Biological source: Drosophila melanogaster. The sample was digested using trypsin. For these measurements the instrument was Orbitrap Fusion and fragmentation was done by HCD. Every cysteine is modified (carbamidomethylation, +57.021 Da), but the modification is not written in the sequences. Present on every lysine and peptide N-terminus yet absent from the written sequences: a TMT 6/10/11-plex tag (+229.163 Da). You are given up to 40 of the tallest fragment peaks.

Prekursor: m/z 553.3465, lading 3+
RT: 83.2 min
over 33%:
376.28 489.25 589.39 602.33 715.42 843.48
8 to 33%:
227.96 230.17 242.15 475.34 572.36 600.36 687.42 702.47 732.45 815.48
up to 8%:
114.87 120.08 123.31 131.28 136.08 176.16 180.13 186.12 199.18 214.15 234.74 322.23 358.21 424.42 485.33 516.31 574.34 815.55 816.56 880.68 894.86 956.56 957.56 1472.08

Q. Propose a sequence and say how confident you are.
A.
1) SGDILQIINVK, probability 99%

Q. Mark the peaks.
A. {"y1-NH3++": 180.13, "int(LQ-CO)": 214.15, "tag ion": 230.17, "int(LQ)": 242.15, "y1+": 376.28, "y2+": 475.34, "b3+": 489.25, "y3-NH3+": 572.36, "a4+": 574.34, "y3+": 589.39, "b4+": 602.33, "a5+": 687.42, "y4+": 702.47, "b5+": 715.42, "a6+": 815.48, "y5+": 815.55, "b6+": 843.48, "b7+": 956.56}